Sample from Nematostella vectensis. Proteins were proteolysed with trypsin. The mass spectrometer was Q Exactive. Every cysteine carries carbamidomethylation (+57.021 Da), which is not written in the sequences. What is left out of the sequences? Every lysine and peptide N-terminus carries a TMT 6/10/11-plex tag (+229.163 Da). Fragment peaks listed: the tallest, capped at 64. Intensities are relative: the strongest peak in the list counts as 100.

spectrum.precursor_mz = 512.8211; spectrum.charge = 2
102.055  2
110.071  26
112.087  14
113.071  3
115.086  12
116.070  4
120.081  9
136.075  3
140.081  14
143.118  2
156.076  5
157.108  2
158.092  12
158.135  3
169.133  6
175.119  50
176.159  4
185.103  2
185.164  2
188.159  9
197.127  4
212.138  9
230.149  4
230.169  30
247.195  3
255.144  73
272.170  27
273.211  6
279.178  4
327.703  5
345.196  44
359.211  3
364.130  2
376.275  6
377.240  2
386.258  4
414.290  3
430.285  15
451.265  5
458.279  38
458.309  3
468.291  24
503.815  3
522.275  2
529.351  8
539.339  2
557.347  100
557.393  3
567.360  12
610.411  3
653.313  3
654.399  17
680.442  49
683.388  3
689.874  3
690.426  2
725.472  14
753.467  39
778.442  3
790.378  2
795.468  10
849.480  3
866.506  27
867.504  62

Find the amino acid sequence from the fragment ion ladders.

The precursor at m/z 512.8211, charge 2+, has a neutral mass of 1023.628 Da.

y ladder, starting at 19.018 for water plus a proton, read from the C-terminus:
y1 175.119: +156.101 = R
y2 272.170: +97.051 = P
y4 468.291: +196.121 = a gap, perhaps P + V
y5 567.360: +99.069 = V
y6 680.442: +113.082 = L/I
MH+ minus the last y ion: 344.19 = D with the terminal +229.16

b ions: N-terminus first, starting mass one proton (1.007):
b1 345.196: +344.189 = D with the terminal +229.16
b2 458.279: +113.083 = L/I
b3 557.347: +99.068 = V
b4 654.399: +97.052 = P
b5 753.467: +99.068 = V
Subtract the last b ion from the whole peptide (MH+, less water): 253.16 = a gap, perhaps P + R

The match is DIVPVPR (calculated mass 1023.628 Da). The ladders do not distinguish L from I.

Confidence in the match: 99%
Assignments: 557.347 b3, 255.144 y2-NH3, 175.119 y1, 680.442 y6, 345.196 b1, 753.467 b5, 458.279 b2, 230.169 whole tag, 272.170 y2, 468.291 y4, 654.399 b4, 430.285 a2, 112.087 imm(R-NH3), 725.472 a5, 567.360 y5, 158.092 y1-NH3, 529.351 a3, 169.133 int(VP-CO), 451.265 y4-NH3, 197.127 int(VP), 503.815 parent-H2O^2, 539.339 b3-H2O, 157.108 y1-H2O